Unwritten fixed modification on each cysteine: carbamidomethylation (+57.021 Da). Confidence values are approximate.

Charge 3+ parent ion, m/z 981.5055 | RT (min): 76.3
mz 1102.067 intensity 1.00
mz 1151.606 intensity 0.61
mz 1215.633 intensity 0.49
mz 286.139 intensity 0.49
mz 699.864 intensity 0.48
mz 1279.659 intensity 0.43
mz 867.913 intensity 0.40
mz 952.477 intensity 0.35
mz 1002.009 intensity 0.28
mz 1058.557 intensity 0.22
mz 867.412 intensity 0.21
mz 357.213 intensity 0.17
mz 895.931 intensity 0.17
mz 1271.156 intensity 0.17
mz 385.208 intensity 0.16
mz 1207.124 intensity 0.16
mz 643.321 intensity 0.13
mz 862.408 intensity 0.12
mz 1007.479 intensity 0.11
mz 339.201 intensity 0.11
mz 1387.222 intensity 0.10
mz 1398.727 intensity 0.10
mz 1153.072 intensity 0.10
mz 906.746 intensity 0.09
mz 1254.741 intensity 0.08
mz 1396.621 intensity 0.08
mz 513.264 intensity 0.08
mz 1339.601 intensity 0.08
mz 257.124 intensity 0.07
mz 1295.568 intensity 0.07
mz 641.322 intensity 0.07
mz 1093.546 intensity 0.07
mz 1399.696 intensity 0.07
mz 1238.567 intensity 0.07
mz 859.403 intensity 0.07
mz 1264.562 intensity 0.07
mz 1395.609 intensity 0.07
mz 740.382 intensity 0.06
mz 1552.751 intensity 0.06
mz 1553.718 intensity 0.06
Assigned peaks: {"643.32": "y10++", "1398.73": "y11", "699.86": "y11++", "895.93": "y14++", "952.48": "y15++", "1002.01": "y16++", "1058.56": "y17++", "1102.07": "y18++", "1151.61": "y19++", "1215.63": "y20++", "1279.66": "y21++", "286.14": "b3", "385.21": "b4", "513.26": "b5", "641.32": "b6", "740.38": "b7", "1093.55": "y18-NH3++", "1207.12": "y20-NH3++", "1271.16": "y21-NH3++", "357.21": "a4", "257.12": "QQ internal"}
Match: GIDVQQVSLVINYDLPSNRENYIHR
Assignment confidence: high, 90%
Other contenders: none in contention
PTMs: none; Elemental formula: C129H204N38O41; Mass error: -3.4 ppm; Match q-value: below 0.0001; Measured neutral mass: 2941.495 Da; Order not shown by the fragments: G1-D3, N12-D14, P16-R25

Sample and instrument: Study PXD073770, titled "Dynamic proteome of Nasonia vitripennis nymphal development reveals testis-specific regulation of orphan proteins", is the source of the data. The biological source of the sample is Nasonia vitripennis. Enzymatic digestion was performed using trypsin. These spectra were measured on Q Exactive HF.